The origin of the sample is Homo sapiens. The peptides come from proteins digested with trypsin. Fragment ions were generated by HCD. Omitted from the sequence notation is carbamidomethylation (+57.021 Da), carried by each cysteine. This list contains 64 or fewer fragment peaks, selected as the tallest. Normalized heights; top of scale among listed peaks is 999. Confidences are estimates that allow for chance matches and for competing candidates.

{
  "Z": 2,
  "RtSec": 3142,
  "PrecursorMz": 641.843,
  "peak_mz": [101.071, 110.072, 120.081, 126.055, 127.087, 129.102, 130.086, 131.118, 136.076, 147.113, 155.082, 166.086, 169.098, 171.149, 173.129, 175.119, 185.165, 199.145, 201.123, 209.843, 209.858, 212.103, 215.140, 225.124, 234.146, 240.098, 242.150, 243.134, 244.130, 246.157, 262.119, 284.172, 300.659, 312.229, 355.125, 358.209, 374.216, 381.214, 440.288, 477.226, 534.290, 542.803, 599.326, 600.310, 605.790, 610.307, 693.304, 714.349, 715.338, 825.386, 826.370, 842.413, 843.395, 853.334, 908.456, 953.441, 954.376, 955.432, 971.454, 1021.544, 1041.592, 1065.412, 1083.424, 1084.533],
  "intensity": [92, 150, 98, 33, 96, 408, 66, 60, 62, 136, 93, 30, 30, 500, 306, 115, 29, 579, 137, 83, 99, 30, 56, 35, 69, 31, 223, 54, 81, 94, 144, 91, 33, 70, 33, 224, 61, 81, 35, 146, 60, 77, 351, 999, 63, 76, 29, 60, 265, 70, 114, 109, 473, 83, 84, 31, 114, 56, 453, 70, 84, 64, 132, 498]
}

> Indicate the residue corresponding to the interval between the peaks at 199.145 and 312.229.
Difference 113.084, in line with leucine or isoleucine (L/I) (residue mass 113.084).

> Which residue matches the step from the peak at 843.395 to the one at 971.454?
Subtraction gives 128.059, which matches the residue mass of glutamine (Q) (128.059).

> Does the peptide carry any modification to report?
Affirmative: deamidation on Q8.

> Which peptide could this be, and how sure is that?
{"VVLQQDPQ(+0.98)QAR": 0.95}

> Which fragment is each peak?
175.119 [y1], 246.157 [y2], 374.216 [y3], 600.310 [y5], 300.659 [y5(2+)], 715.338 [y6], 843.395 [y7], 971.454 [y8], 1084.533 [y9], 199.145 [b2], 312.229 [b3], 440.288 [b4], 825.386 [y7-H2O], 826.370 [y7-NH3], 953.441 [y8-H2O], 477.226 [y8-H2O(2+)], 171.149 [a2], 242.150 [internal LQ], 101.071 [immonium Q]

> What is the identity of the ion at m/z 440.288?
Peak at m/z 440.288, assigned b4: the first 4 residues (VVLQ), charge 1+.